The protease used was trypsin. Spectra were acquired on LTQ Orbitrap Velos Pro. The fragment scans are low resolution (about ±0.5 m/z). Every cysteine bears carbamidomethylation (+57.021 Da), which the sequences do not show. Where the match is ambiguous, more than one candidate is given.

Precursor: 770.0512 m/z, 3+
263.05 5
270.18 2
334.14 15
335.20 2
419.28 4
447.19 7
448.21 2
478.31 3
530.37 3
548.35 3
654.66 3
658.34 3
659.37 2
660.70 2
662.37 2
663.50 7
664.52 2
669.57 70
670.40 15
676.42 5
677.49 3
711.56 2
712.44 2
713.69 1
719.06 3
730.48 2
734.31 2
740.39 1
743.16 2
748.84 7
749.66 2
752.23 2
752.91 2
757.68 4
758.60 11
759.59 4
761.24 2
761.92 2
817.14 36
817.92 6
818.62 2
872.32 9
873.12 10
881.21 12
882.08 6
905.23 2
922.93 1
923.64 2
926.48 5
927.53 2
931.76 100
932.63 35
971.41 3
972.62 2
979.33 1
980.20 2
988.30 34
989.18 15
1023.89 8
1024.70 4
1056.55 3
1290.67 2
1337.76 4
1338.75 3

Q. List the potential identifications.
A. M(ox)DAITQVPVPANEPVHDYAPK, 99%

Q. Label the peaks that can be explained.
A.
- 263.05: b2+
- 334.14: b3+
- 447.19: b4+
- 448.21: b4+ iso1
- 478.31: y4+
- 548.35: b5+
- 658.34: b6-H2O+
- 669.57: y12++
- 676.42: b6+
- 719.06: y13++
- 758.60: y14-H2O++
- 817.14: y15++
- 872.32: b8+ or y16-H2O++
- 881.21: y16++
- 926.48: y8+
- 927.53: y8+ iso1
- 931.76: y17++
- 971.41: b9+
- 988.30: y18++
- 1023.89: y19++ or b19-H2O++
- 1337.76: y12+
- 1338.75: y12+ iso1

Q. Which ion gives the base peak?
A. The peak at m/z 931.76 belongs to y17++, i.e. the last 17 residues (TQVPVPANEPVHDYAPK), charge 2+.

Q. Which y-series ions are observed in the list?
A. y4, y8, y12, y13, y15, y16, y17 and y18.

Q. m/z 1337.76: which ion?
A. The peak at m/z 1337.76 belongs to y12+, i.e. the last 12 residues (PANEPVHDYAPK), charge 1+.

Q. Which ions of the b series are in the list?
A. b2, b3, b4, b5, b6 and b9.